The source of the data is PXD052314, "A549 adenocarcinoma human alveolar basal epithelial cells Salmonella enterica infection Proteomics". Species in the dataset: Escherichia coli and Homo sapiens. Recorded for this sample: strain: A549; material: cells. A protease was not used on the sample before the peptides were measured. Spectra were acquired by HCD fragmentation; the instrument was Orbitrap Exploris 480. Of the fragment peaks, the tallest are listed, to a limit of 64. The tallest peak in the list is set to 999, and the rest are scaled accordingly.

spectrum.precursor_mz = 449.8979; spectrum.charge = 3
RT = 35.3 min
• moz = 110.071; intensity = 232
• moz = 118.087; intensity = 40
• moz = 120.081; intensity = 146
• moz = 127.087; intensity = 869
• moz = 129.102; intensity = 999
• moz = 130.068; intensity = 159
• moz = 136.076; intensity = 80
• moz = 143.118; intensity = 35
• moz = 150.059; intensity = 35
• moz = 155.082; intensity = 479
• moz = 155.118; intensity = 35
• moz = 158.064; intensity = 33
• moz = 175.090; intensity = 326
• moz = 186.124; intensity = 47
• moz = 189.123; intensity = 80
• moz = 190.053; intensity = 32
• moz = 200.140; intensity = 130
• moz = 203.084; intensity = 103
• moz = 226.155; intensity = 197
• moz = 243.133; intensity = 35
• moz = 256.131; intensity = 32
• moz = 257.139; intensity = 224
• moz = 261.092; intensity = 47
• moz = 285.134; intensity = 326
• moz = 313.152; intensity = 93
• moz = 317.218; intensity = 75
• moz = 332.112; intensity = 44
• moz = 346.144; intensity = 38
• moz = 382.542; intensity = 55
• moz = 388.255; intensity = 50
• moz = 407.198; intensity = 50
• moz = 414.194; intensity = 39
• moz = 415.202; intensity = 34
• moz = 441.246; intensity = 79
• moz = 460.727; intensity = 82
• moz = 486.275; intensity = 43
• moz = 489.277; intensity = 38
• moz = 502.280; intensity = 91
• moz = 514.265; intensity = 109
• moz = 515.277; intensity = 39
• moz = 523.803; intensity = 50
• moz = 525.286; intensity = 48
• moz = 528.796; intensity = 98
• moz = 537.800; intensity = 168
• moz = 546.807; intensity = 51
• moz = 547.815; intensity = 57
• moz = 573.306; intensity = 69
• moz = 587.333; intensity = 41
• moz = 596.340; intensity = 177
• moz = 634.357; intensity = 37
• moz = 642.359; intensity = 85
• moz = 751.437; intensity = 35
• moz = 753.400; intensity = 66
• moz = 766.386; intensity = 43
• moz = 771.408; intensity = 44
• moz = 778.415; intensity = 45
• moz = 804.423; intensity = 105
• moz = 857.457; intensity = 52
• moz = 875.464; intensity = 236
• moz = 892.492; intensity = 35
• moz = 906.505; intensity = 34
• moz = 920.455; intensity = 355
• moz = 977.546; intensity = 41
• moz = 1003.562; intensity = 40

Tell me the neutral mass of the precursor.
Taking the proton mass 1.00728 off the m/z and then multiplying by 3 gives 1346.672 Da.

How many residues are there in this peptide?
12 amino acid residues.

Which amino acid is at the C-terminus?
Methionine, symbol M.

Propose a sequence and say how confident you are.
MAPKPGPYVKEM - confident

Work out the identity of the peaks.
imm(Y) 136.076
y1 150.059
a2 175.090
b2 203.084
y2-H2O 261.092
y10^3+ 382.542
y3 407.198
y8^2+ 460.727
b5 525.286
y10^2+ 573.306
y6 766.386
y8 920.455